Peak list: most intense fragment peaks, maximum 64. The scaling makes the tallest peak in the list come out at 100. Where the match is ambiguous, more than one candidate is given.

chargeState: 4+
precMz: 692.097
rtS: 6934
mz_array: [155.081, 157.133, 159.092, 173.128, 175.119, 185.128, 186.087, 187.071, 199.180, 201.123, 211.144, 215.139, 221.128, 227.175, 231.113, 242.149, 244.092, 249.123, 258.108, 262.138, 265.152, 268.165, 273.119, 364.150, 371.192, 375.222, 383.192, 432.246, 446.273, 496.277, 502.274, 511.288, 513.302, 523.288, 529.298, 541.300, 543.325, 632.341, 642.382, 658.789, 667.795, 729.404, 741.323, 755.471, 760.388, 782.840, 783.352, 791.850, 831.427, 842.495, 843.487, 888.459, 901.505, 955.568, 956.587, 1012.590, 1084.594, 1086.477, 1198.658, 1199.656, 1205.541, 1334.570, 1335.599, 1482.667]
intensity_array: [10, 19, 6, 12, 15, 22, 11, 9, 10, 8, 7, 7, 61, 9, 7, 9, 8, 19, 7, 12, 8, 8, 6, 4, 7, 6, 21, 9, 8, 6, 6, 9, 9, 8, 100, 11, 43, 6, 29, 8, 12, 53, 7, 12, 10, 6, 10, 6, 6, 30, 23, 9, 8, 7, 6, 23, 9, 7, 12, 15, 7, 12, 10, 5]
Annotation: 221.128 is a2, 231.113 is b2-H2O, 249.123 is b2, 262.138 is y2, 265.152 is y5++, 268.165 is IPG internal, 273.119 is SGQ internal, 364.150 is b3, 375.222 is y3, 383.192 is PGLD internal, 432.246 is y4, 511.288 is y5-H2O, 529.298 is y5, 642.382 is y6, 658.789 is b12-H2O++, 667.795 is b12++, 741.323 is b13++, 755.471 is y7, 782.840 is b14-H2O++, 783.352 is b14-NH3++, 791.850 is b14++, 1084.594 is y11, 1205.541 is b11, 1334.570 is b12
Hits:
#1 TFDSSEGRDPLEFTVGSGQIIPGLDK 99%
PTMs: none | Molecular formula: C121H189N31O43 | Matched intensity: 44% | Bond coverage: 13 of 25 | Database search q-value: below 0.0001 | Protein match: Peptidyl-prolyl cis-trans isomerase (SPOA0438, Q5LKE3) | Taxon: Ruegeria pomeroyi
Another precursor seems to contribute: LAGEGLIWPLASR [z=2] - 175.119 is y1, 185.128 is b2, 242.149 is b3, 371.192 is b4, 446.273 is y4, 541.300 is b6, 543.325 is y5, 729.404 is y6, 955.568 is y8, 1012.590 is y9, 1198.658 is y11

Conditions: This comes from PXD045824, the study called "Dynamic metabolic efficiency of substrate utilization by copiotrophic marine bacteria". Species listed for the study: Alteromonas macleodii and Ruegeria pomeroyi DSS-3. Recorded for this sample: strain: DSS-3; material: cells; medium: acetate. For digestion, trypsin was used. Note that the instrument was Orbitrap Fusion.